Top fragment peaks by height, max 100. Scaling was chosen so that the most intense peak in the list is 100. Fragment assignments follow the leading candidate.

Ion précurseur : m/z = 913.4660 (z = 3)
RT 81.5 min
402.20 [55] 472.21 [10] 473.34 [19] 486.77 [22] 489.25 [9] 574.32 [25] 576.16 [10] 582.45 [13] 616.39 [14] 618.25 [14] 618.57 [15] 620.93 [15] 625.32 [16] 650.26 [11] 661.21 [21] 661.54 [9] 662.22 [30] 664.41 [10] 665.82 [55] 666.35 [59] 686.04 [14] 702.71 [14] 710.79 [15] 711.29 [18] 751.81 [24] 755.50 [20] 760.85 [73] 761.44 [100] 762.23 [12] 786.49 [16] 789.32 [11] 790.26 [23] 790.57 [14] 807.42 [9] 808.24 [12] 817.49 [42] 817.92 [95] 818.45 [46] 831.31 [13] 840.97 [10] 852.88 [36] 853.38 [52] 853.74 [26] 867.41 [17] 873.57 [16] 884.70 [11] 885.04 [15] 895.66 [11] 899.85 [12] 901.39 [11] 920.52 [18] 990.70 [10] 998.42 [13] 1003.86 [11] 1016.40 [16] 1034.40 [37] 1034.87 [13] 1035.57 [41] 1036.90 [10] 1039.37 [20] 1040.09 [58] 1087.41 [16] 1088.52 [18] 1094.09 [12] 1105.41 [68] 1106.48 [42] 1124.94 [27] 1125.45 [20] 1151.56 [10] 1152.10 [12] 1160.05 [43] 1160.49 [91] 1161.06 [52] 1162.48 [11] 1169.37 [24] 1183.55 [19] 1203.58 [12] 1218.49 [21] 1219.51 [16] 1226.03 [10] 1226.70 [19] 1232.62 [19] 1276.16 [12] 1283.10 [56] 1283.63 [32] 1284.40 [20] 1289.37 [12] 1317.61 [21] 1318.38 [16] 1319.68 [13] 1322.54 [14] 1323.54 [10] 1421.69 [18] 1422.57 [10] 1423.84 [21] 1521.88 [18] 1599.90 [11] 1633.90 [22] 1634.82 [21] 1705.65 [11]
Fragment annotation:
760.85  b12^2+
1105.41  y10
1283.10  b22^2+
402.20  y3
853.38  b14^2+
818.45  b5
1160.05  b20-18^2+
1106.48  y10 M+1
817.49  y15^2+ or b13^2+
1034.40  y9
574.32  y5
751.81  b12-18^2+
790.26  y7
1633.90  b13
661.21  y6
1218.49  y11
1317.61  y12
1634.82  b13 M+1
1125.45  y21^2+
1039.37  b17^2+
473.34  y4
711.29  b11^2+
1421.69  b11
1087.41  y10-18
1219.51  y11 M+1
1016.40  y9-18
1322.54  b10
618.25  b3
789.32  y14^2+
1162.48  b9
1226.03  b21^2+
1422.57  b11 M+1
1323.54  b10 M+1
489.25  b2
Best hit: [TMTpro]-ALELSTADGC[Carbamidomethyl]VVIADEESTANLR
Confidence in the match: near certain
Molecular formula: C108[13C]7H193N29[15N]2O43S; Monoisotopic mass: 2737.3765 Da; Error: -0.1 ppm; Cleavages seen: 16 of 22; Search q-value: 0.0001; Protein match: TldE/PmbA family protein, Actinobacterial subgroup (KY5_1722, A0A291Q4N7); Protein positions: 15-37; Taxon: Streptomyces formicae; Neutral mass: 2737.376 Da; Stretches of unproven order: A1-L2, L4-S5, T6-G9, D15-E16

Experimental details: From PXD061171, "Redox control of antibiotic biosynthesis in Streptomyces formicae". Derived from Streptomyces formicae. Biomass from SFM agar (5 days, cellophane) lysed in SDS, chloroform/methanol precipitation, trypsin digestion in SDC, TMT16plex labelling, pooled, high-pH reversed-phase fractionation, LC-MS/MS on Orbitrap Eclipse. Experimental condition: material: whole-cell biomass; medium: SFM agar; time: 5 days growth. The peptides result from digestion with trypsin. Fragmentation: CID; instrument: Orbitrap Eclipse. MS2 resolution: low (0.5 m/z tolerance).